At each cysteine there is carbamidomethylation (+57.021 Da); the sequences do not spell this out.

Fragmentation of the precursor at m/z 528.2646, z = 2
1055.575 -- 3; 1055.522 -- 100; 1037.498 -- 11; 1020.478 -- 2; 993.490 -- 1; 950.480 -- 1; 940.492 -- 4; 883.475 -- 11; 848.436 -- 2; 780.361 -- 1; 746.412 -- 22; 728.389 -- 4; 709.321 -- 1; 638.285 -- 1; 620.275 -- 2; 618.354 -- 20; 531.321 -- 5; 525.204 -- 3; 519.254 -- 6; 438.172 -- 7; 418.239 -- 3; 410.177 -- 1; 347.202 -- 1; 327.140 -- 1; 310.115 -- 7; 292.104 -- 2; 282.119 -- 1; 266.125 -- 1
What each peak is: [(347.202, "y_3+ +ATR"), (418.239, "y_4+ +A"), (531.321, "y_5+ +L"), (618.354, "y_6+ +S"), (746.412, "y_7+ +Q"), (883.475, "y_8+ +H"), (940.492, "y_9+ +G"), (310.115, "b_3+ +DGH"), (438.172, "b_4+ +Q"), (525.204, "b_5+ +S"), (638.285, "b_6+ +L"), (709.321, "b_7+ +A"), (780.361, "b_8+ +A"), (292.104, "b_3-H2O+"), (620.275, "b_6-H2O+"), (282.119, "a_3+"), (410.177, "a_4+"), (519.254, "precursor-H2O++"), (1055.522, "precursor+"), (266.125, "HQ internal")]
Sequence: DGHQSLAATR 99%
PTMs: none | Formula: C42H70N16O16 | Theoretical neutral mass: 1054.5156 Da | Precursor error: -0.9 ppm | Intensity explained: 89% | Backbone bonds with an ion: 8 of 9 | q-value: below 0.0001 | Protein's organism: Akkermansia muciniphila

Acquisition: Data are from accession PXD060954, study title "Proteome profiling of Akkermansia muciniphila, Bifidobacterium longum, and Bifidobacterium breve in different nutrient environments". This one is from Akkermansia muciniphila ATCC BAA-835. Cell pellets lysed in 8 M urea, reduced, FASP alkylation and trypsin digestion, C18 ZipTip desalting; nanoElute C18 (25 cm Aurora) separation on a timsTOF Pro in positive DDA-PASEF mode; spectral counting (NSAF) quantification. Recorded for this sample: strain: ATCC BAA-835; treatment: monoculture; medium: BHI base medium; material: cell pellet; time: 24 h. Cleavage enzyme: trypsin. Recorded on timsTOF Pro.